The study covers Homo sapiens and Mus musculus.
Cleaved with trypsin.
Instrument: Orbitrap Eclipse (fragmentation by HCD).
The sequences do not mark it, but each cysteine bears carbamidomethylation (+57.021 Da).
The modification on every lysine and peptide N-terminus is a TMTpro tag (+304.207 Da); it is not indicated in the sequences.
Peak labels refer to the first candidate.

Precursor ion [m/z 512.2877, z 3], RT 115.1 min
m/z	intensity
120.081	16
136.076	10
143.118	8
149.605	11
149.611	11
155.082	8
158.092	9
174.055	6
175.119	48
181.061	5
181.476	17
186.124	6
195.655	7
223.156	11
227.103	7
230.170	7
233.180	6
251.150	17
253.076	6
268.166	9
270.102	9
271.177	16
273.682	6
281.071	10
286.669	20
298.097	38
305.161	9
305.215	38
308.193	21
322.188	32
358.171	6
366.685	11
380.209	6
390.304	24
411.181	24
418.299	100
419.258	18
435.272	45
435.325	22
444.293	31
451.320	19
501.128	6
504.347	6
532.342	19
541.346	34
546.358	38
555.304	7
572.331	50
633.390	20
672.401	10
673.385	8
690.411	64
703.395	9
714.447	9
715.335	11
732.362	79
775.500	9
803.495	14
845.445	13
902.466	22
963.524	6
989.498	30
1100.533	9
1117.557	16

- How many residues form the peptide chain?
  A total of 10 residues.

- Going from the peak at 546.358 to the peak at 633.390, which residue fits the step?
  Spacing 87.032 -> serine (S), residue mass 87.032.

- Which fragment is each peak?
  m/z 120.081: imm(F)
m/z 158.092: y1-NH3
m/z 175.119: y1
m/z 223.156: internal-HL-CO
m/z 251.150: internal-HL
m/z 270.102: internal-CH-CO
m/z 286.669: y4^2
m/z 298.097: internal-CH
m/z 305.161: y2-NH3
m/z 305.215: cleaved tag
m/z 322.188: y2
m/z 358.171: y5-NH3^2
m/z 366.685: y5^2
m/z 390.304: a1
m/z 411.181: internal-ICH
m/z 418.299: b1
m/z 435.272: y3
m/z 546.358: b2
m/z 555.304: y4-NH3
m/z 572.331: y4
m/z 633.390: b3
m/z 672.401: b4-H2O
m/z 673.385: b4-NH3
m/z 690.411: b4
m/z 715.335: y5-NH3
m/z 732.362: y5
m/z 775.500: a5
m/z 803.495: b5
m/z 845.445: y6
m/z 902.466: y7
m/z 963.524: b6
m/z 989.498: y8
m/z 1100.533: y9-NH3
m/z 1117.557: y9

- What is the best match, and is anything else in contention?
  - LQSGICHLFR - firm

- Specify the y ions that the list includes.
  y1, y2, y3, y4, y5, y6, y7, y8 and y9.

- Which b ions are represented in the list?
  b1, b2, b3, b4, b5 and b6.

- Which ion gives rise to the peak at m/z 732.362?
  m/z 732.362 is assigned as y5, that is, the last 5 residues (CHLFR), charge 1+.

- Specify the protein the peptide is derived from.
  Aspartate--tRNA ligase, cytoplasmic (DARS1, P14868, Homo sapiens), residues 198 to 207 (other genes whose proteins hold it: 1).